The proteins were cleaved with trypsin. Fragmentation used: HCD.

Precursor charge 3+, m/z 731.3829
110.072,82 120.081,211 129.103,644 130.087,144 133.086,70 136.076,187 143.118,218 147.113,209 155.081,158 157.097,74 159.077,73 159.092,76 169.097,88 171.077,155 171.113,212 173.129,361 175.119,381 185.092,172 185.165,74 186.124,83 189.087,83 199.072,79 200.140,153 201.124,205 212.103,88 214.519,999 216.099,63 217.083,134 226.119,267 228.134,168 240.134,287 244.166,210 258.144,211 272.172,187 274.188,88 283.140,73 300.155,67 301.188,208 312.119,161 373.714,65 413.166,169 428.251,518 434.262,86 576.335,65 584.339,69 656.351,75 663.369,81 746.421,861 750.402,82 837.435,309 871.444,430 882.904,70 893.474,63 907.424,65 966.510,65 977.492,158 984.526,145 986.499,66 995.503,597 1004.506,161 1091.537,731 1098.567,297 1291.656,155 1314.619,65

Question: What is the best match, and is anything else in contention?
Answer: WRELATNLNVGTSSSAASSLK
Reliability: 99%
Runners-up: none

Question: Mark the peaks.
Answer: 129.10: y1-18; 995.50: y11; 871.44: b7; 837.44: y9; 1098.57: b9; 240.13: internal VGT-18; 258.14: internal VGT; 147.11: y1; 977.49: y11-18; 984.53: b8; 130.09: y1-17; 434.26: y4; 750.40: y8; 663.37: y7; 159.09: W immonium; 656.35: b5; 966.51: b8-18; 576.34: y6

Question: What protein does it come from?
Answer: AT-rich interactive domain-containing protein 1A (ARID1A, O14497, Homo sapiens), residues 1073 to 1093 (not unique: other genes encoding it, 3).